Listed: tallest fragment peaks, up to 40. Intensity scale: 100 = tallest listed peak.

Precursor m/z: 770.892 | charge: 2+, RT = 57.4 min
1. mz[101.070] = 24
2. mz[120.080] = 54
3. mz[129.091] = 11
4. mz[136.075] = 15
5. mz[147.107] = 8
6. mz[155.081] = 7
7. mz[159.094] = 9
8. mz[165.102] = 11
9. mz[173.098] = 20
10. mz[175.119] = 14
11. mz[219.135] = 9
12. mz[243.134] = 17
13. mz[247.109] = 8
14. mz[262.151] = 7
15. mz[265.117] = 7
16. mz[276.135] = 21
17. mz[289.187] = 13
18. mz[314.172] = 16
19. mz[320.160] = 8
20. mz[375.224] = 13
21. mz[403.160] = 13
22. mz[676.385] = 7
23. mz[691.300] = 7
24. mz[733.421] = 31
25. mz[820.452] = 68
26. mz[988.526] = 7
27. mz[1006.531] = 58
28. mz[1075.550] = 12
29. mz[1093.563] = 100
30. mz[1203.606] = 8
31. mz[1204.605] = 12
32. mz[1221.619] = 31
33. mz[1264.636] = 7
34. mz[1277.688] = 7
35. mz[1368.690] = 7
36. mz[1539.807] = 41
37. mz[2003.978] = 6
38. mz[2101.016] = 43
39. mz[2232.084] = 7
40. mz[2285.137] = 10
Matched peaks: {"y1": 175.12, "y2": 262.15, "y7": 733.42, "y8": 820.45, "y9": 1006.53, "y10": 1093.56, "y11": 1221.62, "y12": 1368.69, "b3": 320.16, "y9-H2O": 988.53, "y10-H2O": 1075.55, "y11-H2O": 1203.61, "y11-NH3": 1204.61, "b2-H2O": 155.08, "internal FQ": 276.14, "imm Q": 101.07, "imm F": 120.08, "imm W": 159.09}
Top candidate: TAFQSWSGTSILSR (99%)
Monoisotopic mass: 1539.7682 Da | Explained intensity: 62% | Bonds covered: 8 of 13 | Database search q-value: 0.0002 | Observed mass: 1539.769 Da

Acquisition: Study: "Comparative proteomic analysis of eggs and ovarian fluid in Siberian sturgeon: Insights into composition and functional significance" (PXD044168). Sample from Acipenser baerii. The digestion used trypsin. Measured on Orbitrap Exploris 480.